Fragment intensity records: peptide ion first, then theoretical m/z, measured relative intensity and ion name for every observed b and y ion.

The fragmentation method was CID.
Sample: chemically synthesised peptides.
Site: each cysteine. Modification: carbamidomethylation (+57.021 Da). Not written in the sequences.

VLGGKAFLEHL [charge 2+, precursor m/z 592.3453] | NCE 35
(213.160, 70) = b2
(269.161, 180) = y2
(270.181, 30) = b3
(327.203, 10) = b4
(398.203, 110) = y3
(429.248, 20) = y7++
(455.298, 70) = b5
(457.758, 20) = y8++
(458.269, 20) = b9++
(486.269, 560) = y9++
(511.287, 100) = y4
(526.335, 1000) = b6
(542.811, 410) = y10++
(658.356, 140) = y5
(673.403, 50) = b7
(729.393, 250) = y6
(786.487, 80) = b8
(857.488, 40) = y7
(914.509, 10) = y8
(915.530, 390) = b9
(971.531, 500) = y9
(1052.589, 20) = b10

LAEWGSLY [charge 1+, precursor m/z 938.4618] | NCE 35
(314.171, 23) = b3
(382.197, 11) = y3
(500.250, 92) = b4
(557.272, 126) = b5
(625.298, 356) = y5
(644.304, 253) = b6
(754.341, 115) = y6
(757.388, 1000) = b7

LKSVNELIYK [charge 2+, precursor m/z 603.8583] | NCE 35
(242.186, 180) = b2
(310.176, 100) = y2
(329.218, 30) = b3
(392.732, 10) = b7++
(423.260, 30) = y3
(428.287, 40) = b4
(439.753, 10) = y7++
(449.274, 20) = b8++
(530.805, 10) = b9++
(536.344, 70) = y4
(542.330, 20) = b5
(547.316, 370) = y9++
(665.387, 30) = y5
(671.372, 30) = b6
(779.430, 140) = y6
(784.456, 40) = b7
(878.498, 150) = y7
(897.540, 210) = b8
(965.530, 1000) = y8
(1060.604, 80) = b9

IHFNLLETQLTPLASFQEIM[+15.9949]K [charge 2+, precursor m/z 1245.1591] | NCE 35
(398.219, 20) = b3
(407.232, 20) = y3
(512.262, 40) = b4
(536.275, 30) = y4
(625.346, 90) = b5
(664.333, 20) = y5
(738.430, 140) = b6
(811.402, 50) = y6
(811.927, 10) = y14++
(839.962, 10) = b15++
(867.472, 150) = b7
(898.434, 150) = y7
(968.520, 90) = b8
(969.471, 150) = y8
(1042.047, 20) = b18++
(1082.555, 30) = y9
(1096.579, 240) = b9
(1098.589, 40) = b19++
(1120.088, 30) = y19++
(1172.106, 40) = b20++
(1179.608, 1000) = y10
(1188.617, 60) = y20++
(1209.663, 570) = b10
(1280.656, 470) = y11
(1310.710, 580) = b11
(1393.740, 210) = y12
(1520.847, 90) = b13
(1521.798, 140) = y13
(1591.884, 170) = b14
(1622.846, 240) = y14
(1678.916, 40) = b15
(1751.888, 180) = y15
(1825.985, 30) = b16
(1864.973, 90) = y16
(1954.043, 30) = b17
(1978.057, 30) = y17